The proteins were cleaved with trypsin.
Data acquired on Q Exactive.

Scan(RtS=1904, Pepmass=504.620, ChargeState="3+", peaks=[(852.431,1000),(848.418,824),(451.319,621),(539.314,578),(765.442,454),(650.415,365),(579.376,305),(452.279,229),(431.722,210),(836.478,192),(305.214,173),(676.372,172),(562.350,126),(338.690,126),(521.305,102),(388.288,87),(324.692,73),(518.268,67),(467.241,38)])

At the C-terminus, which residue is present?
K, lysine.

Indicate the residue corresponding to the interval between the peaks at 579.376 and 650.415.
The gap equals 71.039 and corresponds to alanine (A), which has a residue mass of 71.037.

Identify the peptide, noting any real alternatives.
(+304.21)-FSHADAQK(+304.21), confident, 99%

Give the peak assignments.
451.319 = y1, 539.314 = b2, 765.442 = y4, 650.415 = y3, 579.376 = y2, 452.279 = b1, 431.722 = b5++, 836.478 = y5, 305.214 = tag ion, 676.372 = b3, 562.350 = y2-NH3, 338.690 = b3++, 521.305 = b2-H2O, 467.241 = b6++

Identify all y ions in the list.
y1, y2, y3, y4 and y5.